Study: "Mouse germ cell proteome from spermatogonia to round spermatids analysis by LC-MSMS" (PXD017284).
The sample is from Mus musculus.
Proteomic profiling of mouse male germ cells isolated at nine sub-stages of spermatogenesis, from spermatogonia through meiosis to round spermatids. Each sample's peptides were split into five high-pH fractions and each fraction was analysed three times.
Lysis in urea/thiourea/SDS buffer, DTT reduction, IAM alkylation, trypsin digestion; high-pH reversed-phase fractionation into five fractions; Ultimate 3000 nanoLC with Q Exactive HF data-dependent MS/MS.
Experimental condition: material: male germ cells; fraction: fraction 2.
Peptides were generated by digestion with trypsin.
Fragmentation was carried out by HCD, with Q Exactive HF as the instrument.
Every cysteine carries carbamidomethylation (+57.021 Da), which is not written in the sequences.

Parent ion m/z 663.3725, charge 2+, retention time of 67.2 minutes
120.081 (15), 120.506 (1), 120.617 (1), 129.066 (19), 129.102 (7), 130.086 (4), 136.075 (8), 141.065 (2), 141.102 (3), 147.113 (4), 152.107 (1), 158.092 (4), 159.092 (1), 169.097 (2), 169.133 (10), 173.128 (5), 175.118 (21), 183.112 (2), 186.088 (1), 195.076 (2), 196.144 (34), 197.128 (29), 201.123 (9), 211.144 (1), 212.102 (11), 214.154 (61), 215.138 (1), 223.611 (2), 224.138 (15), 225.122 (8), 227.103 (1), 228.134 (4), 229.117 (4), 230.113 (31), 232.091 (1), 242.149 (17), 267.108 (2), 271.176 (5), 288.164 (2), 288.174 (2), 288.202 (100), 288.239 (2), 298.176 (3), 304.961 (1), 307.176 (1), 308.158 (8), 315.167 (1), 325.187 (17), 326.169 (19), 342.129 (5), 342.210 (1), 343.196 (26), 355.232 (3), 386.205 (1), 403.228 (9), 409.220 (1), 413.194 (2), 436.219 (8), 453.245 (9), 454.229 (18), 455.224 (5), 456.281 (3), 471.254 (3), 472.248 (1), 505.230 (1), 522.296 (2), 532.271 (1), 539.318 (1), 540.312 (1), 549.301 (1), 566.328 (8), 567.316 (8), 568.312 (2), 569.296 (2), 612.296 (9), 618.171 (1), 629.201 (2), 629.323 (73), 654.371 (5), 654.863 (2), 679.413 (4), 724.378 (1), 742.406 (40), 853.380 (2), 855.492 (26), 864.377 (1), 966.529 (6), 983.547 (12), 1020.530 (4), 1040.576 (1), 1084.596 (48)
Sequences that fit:
* QITQLLPEDLR (confidence 99%)
PTMs: none; Calculated mass: 1324.7351 Da; Share of listed intensity explained: 78%; Bonds covered: 9 of 10; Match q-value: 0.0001; Source protein: 5'-deoxynucleotidase HDDC2 (Hddc2, Q3SXD3); Organism: Mus musculus; Measured neutral mass: 1324.730 Da
Annotated peaks:
288.202 y2
629.323 y5
214.154 a2
1084.596 y9
742.406 y6
230.113 internal TQ
197.128 internal IT-18
855.492 y7
343.196 b3
175.118 y1
326.169 b3-17
454.229 b4-17
242.149 b2
325.187 b3-18
224.138 b2-18
983.547 y8
212.102 internal TQ-18
403.228 y3
612.296 y5-17
201.123 internal DL-28
453.245 b4-18
566.328 b5-18
567.316 b5-17
225.122 b2-17
966.529 y8-17
342.129 internal PED
271.176 y2-17
654.371 p-18(2+)
158.092 y1-17
679.413 b6-18
229.117 internal DL
1020.530 b9-18
471.254 b4
456.281 internal ITQL
355.232 internal QLL
654.863 p-17(2+)
315.167 y5(2+)
215.138 internal IT
227.103 internal PE
532.271 y4
211.144 internal LP
386.205 y3-17